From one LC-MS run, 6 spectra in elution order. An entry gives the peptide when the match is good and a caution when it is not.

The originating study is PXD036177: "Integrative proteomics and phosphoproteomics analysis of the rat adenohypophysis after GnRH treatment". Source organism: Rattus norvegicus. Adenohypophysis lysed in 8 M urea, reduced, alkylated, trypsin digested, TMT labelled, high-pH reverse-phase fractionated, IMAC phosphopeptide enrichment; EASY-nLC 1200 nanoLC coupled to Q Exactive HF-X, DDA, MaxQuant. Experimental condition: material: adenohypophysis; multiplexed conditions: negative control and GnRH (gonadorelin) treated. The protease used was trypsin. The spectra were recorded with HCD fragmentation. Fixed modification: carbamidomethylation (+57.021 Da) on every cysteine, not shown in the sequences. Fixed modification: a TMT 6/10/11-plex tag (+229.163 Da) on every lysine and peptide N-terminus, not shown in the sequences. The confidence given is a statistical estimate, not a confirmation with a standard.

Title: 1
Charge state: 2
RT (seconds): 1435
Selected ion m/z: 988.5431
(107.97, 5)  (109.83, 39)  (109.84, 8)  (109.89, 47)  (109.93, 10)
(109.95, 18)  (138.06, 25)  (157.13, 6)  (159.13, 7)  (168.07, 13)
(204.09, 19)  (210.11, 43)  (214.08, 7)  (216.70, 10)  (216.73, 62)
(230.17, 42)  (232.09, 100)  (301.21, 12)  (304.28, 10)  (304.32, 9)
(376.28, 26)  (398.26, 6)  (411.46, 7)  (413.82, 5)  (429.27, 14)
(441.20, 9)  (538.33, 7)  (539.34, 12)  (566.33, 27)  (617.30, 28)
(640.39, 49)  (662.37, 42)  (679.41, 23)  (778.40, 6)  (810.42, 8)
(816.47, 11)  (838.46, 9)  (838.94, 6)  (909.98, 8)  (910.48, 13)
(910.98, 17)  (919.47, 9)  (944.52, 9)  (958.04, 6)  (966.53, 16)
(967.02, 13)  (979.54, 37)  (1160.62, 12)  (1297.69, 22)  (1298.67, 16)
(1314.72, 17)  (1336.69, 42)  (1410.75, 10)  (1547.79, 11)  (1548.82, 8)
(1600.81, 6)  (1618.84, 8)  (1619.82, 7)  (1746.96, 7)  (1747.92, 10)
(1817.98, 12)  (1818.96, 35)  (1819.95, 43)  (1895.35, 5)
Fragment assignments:
ion	m/z
y1 +K	376.28
y2 +Y	539.34
y3 +T	640.39
y6 +AAD(+21.98)	919.47
y8 +QL	1160.62
y9 +H	1297.69
y10 +L	1410.75
y11 +H	1547.79
y12^2 +Q	838.46
b1 +A	301.21
b2 +Q	429.27
b3 +H	566.33
b4 +L	679.41
b5 +H	816.47
b6 +Q	944.52
b10	1336.69
b12 +TY	1600.81
b4-NH3	662.37
a3	538.33
prec-H2O^2	979.54
tag ion	230.17
ID: AQHLHQLAADTYK with a sodium ion in place of a proton (+21.982 Da) (unlocalised) (prob. 0.90)
Protein's organism: Rattus norvegicus

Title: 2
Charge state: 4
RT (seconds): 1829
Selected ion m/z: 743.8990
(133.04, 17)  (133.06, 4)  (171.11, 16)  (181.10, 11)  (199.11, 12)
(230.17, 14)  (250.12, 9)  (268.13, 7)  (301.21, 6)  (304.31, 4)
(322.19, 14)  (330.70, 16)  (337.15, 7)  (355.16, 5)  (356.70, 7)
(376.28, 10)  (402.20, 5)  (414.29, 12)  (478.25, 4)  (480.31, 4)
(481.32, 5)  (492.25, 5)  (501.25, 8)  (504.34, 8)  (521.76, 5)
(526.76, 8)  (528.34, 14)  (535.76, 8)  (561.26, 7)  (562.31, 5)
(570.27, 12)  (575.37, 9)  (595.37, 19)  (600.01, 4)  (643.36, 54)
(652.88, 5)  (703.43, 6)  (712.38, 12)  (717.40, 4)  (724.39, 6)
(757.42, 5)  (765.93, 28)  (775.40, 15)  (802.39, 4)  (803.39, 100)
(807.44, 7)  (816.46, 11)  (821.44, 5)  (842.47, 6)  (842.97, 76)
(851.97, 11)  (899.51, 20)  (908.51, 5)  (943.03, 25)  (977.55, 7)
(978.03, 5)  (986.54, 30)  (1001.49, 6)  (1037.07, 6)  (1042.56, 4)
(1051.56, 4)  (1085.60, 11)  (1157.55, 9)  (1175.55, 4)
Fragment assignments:
ion	m/z
y1 +K	376.28
y2 +Q	504.34
y3 +A	575.37
y4 +Q	703.43
y6^2 +KE	595.37
y7^2 +D	652.88
y8^2 +E	717.40
y9^2 +P	765.93
y10^2 +T(-18.01)	807.44
y11^2 +A	842.97
y11^3	562.31
y12^2 +L	899.51
y12^3	600.01
y13^2 +S	943.03
y14^2 +S	986.54
y15^2 +T	1037.07
y16^2 +P	1085.60
b1 +A	301.21
b2 +I	414.29
b3 +N	528.34
b4 +D	643.36
b5 +C	803.39
b7 +PT	1001.49
b9 +SS	1175.55
y9-NH3^2	757.42
y14-H2O^2	977.55
y14-NH3^2	978.03
b9-H2O	1157.55
a5	775.40
internal PT-CO	171.11
internal T(-18.01)P	181.10
internal PT	199.11
imm. C(cam)	133.04
tag ion	230.17
ID: AINDCPTSSLAT(-18.01)PEDKEQAQK (prob. 0.70) / AINDCPTSS(-18.01)LATPEDKEQAQK (prob. 0.10) / AINDCPTS(-18.01)SLATPEDKEQAQK (prob. 0.05) / none of these (prob. 0.15)
Positional isomers that this scan does not fully resolve.

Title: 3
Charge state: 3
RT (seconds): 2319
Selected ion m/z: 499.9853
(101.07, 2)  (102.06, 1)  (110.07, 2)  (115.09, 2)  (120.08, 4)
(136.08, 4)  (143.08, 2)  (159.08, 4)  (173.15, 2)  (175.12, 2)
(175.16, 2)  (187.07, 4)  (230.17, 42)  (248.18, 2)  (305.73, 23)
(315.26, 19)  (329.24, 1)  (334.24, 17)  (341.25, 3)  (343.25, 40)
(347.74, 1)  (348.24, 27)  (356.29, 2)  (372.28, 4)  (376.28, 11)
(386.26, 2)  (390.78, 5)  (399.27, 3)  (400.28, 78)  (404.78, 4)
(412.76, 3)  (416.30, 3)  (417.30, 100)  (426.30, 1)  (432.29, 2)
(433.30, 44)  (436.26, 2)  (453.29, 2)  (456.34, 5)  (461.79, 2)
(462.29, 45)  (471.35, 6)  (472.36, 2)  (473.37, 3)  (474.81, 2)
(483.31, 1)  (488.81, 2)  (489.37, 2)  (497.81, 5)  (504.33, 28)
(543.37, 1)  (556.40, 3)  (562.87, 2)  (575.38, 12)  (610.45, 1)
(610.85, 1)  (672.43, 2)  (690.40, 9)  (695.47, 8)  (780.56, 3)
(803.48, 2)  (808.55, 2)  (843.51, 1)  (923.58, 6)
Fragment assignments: -
ID: none found

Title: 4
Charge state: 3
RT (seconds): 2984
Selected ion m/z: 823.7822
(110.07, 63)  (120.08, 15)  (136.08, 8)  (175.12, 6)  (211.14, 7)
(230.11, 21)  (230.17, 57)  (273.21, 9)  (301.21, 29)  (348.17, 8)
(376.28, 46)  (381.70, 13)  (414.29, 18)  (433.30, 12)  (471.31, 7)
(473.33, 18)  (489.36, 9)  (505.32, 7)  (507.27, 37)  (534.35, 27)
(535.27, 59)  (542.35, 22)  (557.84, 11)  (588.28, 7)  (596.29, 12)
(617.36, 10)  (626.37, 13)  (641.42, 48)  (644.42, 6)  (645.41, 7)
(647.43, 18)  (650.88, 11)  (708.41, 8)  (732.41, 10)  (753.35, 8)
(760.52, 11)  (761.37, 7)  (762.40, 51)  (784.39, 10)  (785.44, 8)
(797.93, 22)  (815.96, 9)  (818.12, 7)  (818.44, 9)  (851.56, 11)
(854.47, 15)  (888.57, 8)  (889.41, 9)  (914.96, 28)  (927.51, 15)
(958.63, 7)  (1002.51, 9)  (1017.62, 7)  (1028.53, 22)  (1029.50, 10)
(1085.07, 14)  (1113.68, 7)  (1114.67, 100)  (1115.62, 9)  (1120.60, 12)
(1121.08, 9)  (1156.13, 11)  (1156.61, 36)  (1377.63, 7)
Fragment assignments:
ion	m/z
y1 +K	376.28
y2 +E	505.32
y4 +PC	762.40
y4^2	381.70
y9	1377.63
y10^2 +Q	753.35
y13^2 +PLI	914.96
y16^2 +GAV	1028.53
y17^2 +I	1085.07
b1 +A	301.21
b2 +I	414.29
b3 +G	471.31
b4 +A	542.35
b5 +V	641.42
b7 +PL	851.56
a1	273.21
imm. Y	136.08
tag ion	230.17
ID: AIGAVPLIQGEYMIPCEK plus a sodium ion in place of a proton (+21.982 Da), site not determined (prob. 0.90)
Protein's organism: Rattus norvegicus

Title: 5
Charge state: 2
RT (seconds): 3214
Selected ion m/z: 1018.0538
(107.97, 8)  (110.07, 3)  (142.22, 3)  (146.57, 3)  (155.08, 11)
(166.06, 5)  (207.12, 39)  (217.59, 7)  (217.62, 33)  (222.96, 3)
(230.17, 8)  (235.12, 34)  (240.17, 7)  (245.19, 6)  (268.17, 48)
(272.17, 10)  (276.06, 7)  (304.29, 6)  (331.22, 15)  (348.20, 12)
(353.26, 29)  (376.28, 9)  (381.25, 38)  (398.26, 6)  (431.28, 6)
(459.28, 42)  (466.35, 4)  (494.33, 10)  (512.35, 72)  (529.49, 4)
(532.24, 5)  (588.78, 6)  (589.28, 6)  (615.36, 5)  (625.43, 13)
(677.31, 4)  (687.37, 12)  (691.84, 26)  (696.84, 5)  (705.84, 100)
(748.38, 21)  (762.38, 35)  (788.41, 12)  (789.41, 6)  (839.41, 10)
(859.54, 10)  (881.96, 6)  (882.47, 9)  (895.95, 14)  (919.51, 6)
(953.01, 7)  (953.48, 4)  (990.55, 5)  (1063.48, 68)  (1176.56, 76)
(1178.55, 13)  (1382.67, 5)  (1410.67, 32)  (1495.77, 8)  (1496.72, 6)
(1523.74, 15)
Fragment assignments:
ion	m/z
y2 +LL	245.19
y5 +PGL	512.35
y6 +L	625.43
y8 +PH	859.54
b1 +T	331.22
b2 +Q	459.28
b4 +PM	687.37
b5 +T	788.41
b7 +CD	1063.48
b8 +L	1176.56
b10 +PH	1410.67
b10^2	705.84
b11 +L	1523.74
b11^2	762.38
b13^2 +PG	839.41
b14^2 +L	895.95
b10-H2O^2	696.84
a2	431.28
a11	1495.77
internal PG	155.08
internal PH-CO	207.12
internal PH	235.12
internal LPG	268.17
internal CD	276.06
internal LPH	348.20
internal LPGL	381.25
internal PHLPGL	615.36
imm. H	110.07
tag ion	230.17
ID: TQPMTCDLPHLPGLLL (prob. 0.99)
Precursor mass error: +4.2 ppm

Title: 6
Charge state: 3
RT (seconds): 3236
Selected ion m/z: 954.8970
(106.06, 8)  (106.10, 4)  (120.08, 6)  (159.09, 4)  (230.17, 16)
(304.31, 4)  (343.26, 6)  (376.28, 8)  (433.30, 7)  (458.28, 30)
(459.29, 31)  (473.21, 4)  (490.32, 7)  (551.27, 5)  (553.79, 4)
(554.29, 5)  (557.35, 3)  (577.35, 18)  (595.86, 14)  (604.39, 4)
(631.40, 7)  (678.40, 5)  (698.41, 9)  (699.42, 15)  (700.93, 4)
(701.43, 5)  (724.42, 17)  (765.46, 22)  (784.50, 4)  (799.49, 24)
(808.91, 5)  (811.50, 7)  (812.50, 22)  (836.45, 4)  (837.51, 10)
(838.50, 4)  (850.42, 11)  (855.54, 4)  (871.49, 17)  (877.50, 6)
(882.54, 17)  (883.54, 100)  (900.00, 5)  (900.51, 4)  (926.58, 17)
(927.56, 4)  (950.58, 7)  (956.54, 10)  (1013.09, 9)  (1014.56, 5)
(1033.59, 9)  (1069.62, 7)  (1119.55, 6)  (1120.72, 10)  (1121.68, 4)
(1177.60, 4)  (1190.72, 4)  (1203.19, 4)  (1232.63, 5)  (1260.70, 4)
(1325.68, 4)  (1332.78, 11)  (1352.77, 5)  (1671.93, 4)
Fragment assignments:
ion	m/z
y1 +K	376.28
y2 +G	433.30
y3 +G	490.32
y4 +S	577.35
y5 +F	724.42
y6 +L	837.51
y7 +L	950.58
y11	1332.78
y14 +PLE	1671.93
b1 +L	343.26
b2 +D	458.28
b3 +V	557.35
b6 +EFK	1190.72
b6^2	595.86
b8^2 +PL	700.93
b9^2 +E	765.46
b11^2 +PD	871.49
b12^2 +G	900.00
b13^2 +I	956.54
b14^2 +L	1013.09
b15^2 +L	1069.62
imm. F	120.08
tag ion	230.17
b8^2+i	701.43
ID: LDVEFKPLEPDGILLFSGGK selected as M+1 (prob. 0.99)